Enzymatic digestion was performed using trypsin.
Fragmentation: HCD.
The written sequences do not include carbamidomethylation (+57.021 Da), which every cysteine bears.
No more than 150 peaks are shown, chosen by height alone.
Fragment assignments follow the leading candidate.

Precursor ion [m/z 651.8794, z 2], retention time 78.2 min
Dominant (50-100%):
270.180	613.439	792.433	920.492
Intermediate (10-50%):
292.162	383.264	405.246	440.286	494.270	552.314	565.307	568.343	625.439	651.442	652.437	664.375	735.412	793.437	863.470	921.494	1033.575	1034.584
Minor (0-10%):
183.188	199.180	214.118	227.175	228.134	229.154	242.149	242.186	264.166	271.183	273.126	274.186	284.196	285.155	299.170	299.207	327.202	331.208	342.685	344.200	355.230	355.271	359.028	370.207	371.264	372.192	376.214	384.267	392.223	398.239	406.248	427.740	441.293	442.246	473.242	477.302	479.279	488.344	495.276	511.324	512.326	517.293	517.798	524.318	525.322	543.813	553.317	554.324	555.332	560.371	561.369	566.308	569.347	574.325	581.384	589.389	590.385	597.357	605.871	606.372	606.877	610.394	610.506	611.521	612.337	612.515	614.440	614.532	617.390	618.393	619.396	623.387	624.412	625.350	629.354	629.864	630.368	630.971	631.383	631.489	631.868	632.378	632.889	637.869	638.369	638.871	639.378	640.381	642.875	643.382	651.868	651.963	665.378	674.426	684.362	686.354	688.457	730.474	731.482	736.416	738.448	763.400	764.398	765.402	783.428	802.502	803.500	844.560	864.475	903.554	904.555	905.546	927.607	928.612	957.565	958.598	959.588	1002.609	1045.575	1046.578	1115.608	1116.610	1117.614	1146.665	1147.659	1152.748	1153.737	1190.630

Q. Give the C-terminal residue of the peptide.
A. Residue: arginine (R).

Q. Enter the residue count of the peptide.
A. Residues: 13.

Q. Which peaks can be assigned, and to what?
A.
ion	m/z
internal-LL-CO	199.180
internal-LL	227.175
internal-GAV	228.134
internal-LGA	242.149
a2	242.186
b2	270.180
b2 isotope	271.183
y2	274.186
internal-LLG	284.196
internal-LGAG	299.170
y3	331.208
internal-LLGA	355.230
a3	355.271
b3	383.264
b3 isotope	384.267
b4	440.286
b4 isotope	441.293
y4	494.270
y4 isotope	495.276
b5	511.324
b5 isotope	512.326
y11++	517.293
y11++ isotope	517.798
y5	565.307
y5 isotope	566.308
b6	568.343
b6 isotope	569.347
b7	639.378
b7 isotope	640.381
p-H2O++	642.875
p-H2O++ isotope	643.382
y6	664.375
y6 isotope	665.378
y7	735.412
y7 isotope	736.416
b8	738.448
y8	792.433
y8 isotope	793.437
y9	863.470
y9 isotope	864.475
y10	920.492
y10 isotope	921.494
y11	1033.575
y11 isotope	1034.584
y12	1146.665
y12 isotope	1147.659

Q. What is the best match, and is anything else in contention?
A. [+43.0058]-LLLGAGAVAYGVR
Confidence in the match: 0.99
Alternatives: none

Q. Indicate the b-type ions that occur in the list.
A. b2, b3, b4, b5, b6, b7 and b8.

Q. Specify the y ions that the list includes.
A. y2, y3, y4, y5, y6, y7, y8, y9, y10, y11 and y12.